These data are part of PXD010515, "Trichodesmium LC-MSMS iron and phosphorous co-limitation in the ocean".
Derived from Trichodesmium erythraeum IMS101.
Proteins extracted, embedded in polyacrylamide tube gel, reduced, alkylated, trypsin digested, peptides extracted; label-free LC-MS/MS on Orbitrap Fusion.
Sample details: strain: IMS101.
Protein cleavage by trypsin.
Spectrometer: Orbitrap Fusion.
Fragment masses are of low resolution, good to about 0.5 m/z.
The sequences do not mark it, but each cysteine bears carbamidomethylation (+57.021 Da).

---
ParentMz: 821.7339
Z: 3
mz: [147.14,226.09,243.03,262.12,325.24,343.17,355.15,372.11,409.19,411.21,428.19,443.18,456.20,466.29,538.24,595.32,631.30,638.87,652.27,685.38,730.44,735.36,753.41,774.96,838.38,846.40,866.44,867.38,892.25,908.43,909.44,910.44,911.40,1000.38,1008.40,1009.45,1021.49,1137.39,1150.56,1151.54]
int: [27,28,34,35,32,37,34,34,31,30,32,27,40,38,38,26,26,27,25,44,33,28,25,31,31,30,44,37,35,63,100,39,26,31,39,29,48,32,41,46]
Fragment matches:
147.14  y1 +K
262.12  y2 +D
409.19  y3 +F
538.24  y4 +E
909.44  y7 +NEQ
1008.40  y8 +V
1137.39  y9 +E
343.17  b3 +MPN
456.20  b4 +I
652.27  b6 +PV
753.41  b7 +T
866.44  b8 +I
735.36  b7-H2O
910.44  y7 isotope
1009.45  y8 isotope
Assignment: MPNIPVTIFANQEVNEQEFDK, probability 0.99
Modified residues: none
Elemental formula: C109H167N27O36S
Calculated monoisotopic mass: 2462.1788 Da
Error: +0.4 ppm
Cleavages seen: 12 of 20
Protein: Nucleotide-diphospho-sugar transferase domain-containing protein (Tery_1488, Q115P8)
Position in protein: 252-272
Protein's organism: Trichodesmium erythraeum
Measured neutral mass: 2462.180 Da
Order taken from the database: M1-N3, P5-V6, F9-Q12, N15-Q17